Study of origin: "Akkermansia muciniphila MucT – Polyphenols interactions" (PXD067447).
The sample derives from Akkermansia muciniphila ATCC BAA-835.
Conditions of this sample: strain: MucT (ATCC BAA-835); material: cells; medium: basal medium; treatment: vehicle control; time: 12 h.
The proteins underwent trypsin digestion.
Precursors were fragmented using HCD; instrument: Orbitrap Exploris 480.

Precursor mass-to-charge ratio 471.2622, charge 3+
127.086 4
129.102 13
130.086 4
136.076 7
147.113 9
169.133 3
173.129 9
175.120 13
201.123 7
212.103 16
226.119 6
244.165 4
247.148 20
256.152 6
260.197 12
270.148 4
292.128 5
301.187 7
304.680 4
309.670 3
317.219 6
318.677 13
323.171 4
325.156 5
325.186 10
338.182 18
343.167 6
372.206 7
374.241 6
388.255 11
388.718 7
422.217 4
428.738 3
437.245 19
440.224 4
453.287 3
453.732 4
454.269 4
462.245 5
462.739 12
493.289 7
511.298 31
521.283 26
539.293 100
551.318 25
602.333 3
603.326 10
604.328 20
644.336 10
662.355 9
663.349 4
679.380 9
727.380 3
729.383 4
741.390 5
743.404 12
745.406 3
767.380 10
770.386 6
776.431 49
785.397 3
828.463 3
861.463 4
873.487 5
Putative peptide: EGRPVPPQYAGLK (confidence 0.99)
Mass error: +2.0 ppm
Explained intensity: 61%
Backbone bonds with an ion: 9 of 12
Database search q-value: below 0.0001
From protein: ADP-L-glycero-D-manno-heptose-6-epimerase (hldD, B2UQ57)
Position in protein: 160-172
Species: Akkermansia muciniphila
Stretches of unproven order: E1-P4
Marked peaks:
147.113 y1
260.197 y2
317.219 y3
388.255 y4
551.318 y5
679.380 y6
776.431 y7
388.718 y7++
873.487 y8
437.245 y8++
440.224 b4
539.293 b5
270.148 b5++
318.677 b6++
861.463 b8
129.102 y1-H2O
130.086 y1-NH3
662.355 y6-NH3
422.217 b4-H2O
212.103 b4-NH3++
521.283 b5-H2O
309.670 b6-H2O++
511.298 a5
226.119 int(PQ)
292.128 int(QY)
323.171 int(PPQ)
136.076 Y immonium